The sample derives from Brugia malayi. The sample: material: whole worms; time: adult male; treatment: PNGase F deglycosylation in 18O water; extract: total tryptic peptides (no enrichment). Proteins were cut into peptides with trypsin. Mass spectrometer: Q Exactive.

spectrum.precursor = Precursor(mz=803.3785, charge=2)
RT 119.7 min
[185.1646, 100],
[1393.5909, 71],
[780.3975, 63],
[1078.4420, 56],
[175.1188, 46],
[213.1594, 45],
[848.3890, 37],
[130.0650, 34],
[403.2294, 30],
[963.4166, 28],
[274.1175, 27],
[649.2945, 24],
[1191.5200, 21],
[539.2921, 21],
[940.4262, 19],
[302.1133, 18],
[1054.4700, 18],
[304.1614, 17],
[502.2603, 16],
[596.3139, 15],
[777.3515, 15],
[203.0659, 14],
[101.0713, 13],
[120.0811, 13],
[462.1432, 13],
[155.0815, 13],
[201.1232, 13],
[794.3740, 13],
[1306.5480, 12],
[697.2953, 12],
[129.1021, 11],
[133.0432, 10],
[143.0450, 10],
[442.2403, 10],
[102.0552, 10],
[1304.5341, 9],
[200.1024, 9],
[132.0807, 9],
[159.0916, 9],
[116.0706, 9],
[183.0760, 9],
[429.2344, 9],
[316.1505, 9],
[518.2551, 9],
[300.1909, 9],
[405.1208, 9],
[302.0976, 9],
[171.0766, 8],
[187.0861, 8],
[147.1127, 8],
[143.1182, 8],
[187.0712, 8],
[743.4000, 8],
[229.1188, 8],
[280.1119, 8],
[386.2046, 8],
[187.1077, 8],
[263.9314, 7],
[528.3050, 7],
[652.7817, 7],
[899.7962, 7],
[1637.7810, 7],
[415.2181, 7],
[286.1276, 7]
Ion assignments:
101.0713	Q immonium
102.0552	E immonium
175.1188	y1
185.1646	a2
187.0712	internal-DA
187.1077	internal-VS
200.1024	internal-AQ
201.1232	internal-DL-CO
203.0659	internal-SD
213.1594	b2
229.1188	internal-DL
300.1909	b3
302.0976	internal-DDA
304.1614	y2
316.1505	internal-SDL
386.2046	y3-NH3
403.2294	y3
415.2181	b4
518.2551	y4
528.3050	b5
649.2945	y5
697.2953	y12 2+
777.3515	y6
794.3740	precursor-H2O 2+
848.3890	y7
940.4262	b9-NH3
963.4166	y8
1078.4420	y9
1191.5200	y10
1306.5480	y11
1393.5909	y12
Peptide: LVSDLDDAQMDVER
Conf.: high
Not ruled out: -
PTMs: none; Matched intensity: 61%; Backbone bonds with an ion: 12 of 13